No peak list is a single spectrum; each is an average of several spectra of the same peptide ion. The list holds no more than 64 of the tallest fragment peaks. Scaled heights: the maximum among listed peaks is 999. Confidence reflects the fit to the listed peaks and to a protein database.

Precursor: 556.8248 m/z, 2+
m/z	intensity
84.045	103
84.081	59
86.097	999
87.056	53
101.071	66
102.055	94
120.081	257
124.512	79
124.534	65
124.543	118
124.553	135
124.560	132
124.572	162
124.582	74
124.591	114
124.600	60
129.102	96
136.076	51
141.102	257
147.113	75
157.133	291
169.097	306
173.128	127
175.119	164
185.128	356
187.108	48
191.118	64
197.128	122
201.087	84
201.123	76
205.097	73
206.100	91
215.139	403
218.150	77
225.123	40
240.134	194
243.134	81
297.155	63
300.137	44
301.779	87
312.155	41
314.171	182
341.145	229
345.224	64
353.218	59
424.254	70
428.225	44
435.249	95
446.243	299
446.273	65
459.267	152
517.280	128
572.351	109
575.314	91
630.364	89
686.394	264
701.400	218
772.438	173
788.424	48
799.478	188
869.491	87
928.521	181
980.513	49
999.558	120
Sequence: IAELNLNAVR
Est. probability: 99%
Mods: none
Molecular formula: C48H85N15O15
Calculated mass: 1111.6350 Da
Matched intensity: 37%
Interpreted peaks: 175.119 y1, 345.224 y3, 459.267 y4, 572.351 y5, 686.394 y6, 799.478 y7, 928.521 y8, 999.558 y9, 185.128 b2, 314.171 b3, 157.133 a2, 84.045 Imm-E-H2O, 86.097 Imm-L/I, 87.056 Imm-N, 102.055 Imm-E

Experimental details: organism=Escherichia coli. Fragmentation technique: HCD.